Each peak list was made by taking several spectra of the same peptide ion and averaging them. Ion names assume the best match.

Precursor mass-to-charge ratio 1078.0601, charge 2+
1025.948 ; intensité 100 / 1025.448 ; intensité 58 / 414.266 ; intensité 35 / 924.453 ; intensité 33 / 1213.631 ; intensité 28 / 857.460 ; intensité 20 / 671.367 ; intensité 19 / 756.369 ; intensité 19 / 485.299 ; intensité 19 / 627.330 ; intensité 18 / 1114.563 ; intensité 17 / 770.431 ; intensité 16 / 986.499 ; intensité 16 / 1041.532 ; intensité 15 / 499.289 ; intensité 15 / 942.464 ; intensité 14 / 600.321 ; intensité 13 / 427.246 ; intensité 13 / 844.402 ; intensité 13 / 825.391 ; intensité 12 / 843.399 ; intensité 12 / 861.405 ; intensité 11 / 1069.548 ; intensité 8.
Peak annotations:
- 414.266: y4
- 427.246: b4
- 485.299: y5
- 600.321: y6
- 627.330: b6
- 671.367: y7
- 756.369: b7
- 770.431: y8
- 825.391: b8-H2O
- 843.399: b8
- 844.402: b8 isotope
- 857.460: y9
- 924.453: b9-H2O
- 942.464: b9
- 986.499: y10
- 1041.532: b10
- 1069.548: precursor-NH3^2+
- 1114.563: y11
- 1213.631: y12
Candidates:
1) DVLVAEESVVQESVADAPAVK (confidence 99%)
Molecular formula: C93H155N23O35 | Matched intensity: 65% | Cleavages seen: 13 of 20 | Stretches of unproven order: D1-V4, A5-E6, P18-K21

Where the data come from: The analysed material came from Zea mays. Spectra were acquired by CID fragmentation.